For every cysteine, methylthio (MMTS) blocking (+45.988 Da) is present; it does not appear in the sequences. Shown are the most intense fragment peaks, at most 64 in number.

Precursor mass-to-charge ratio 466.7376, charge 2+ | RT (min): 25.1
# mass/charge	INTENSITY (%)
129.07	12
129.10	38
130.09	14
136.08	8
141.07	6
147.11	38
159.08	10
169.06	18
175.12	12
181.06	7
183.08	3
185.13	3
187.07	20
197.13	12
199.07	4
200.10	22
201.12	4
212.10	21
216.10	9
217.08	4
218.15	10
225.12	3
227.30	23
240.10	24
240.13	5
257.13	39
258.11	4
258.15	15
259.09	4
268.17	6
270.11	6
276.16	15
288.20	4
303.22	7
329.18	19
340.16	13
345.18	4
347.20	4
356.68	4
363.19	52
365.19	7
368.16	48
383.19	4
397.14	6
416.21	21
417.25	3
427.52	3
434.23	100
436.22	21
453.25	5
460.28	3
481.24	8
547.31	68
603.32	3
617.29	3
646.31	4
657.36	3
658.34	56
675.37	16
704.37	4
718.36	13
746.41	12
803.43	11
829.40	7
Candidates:
- EGAQIASEK - almost certain, 99%
Elemental formula: C38H65N11O16; Monoisotopic mass: 931.4611 Da; Bonds covered: 8 of 8; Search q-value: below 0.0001
Fragment assignments:
| m/z | ion |
|---|---|
| 147.11 | y1+ |
| 276.16 | y2+ |
| 363.19 | y3+ |
| 434.23 | y4+ |
| 547.31 | y5+ |
| 675.37 | y6+ |
| 746.41 | y7+ |
| 803.43 | y8+ |
| 187.07 | b2+ |
| 258.11 | b3+ |
| 129.10 | y1-H2O+ |
| 130.09 | y1-NH3+ |
| 258.15 | y2-H2O+ |
| 345.18 | y3-H2O+ |
| 416.21 | y4-H2O+ |
| 657.36 | y6-H2O+ |
| 658.34 | y6-NH3+ |
| 329.18 | y6-H2O++ |
| 365.19 | y7-NH3++ |
| 169.06 | b2-H2O+ |
| 240.10 | b3-H2O+ |
| 368.16 | b4-H2O+ |
| 481.24 | b5-H2O+ |
| 159.08 | a2+ |
| 129.07 | int GA |
| 185.13 | int IA |
| 199.07 | int SE-H2O |
| 200.10 | int AQ |
| 217.08 | int SE |
| 257.13 | int GAQ |

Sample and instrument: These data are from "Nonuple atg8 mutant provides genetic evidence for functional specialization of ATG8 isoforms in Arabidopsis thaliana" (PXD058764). The material is from Arabidopsis thaliana. Experimental condition: strain: Col-0; material: seedlings, 7-day-old; extract: streptavidin pull-down of biotinylated proteins, on-bead trypsin digest. Digestion was done with trypsin. Instrument: Orbitrap Exploris 480; fragmentation: HCD.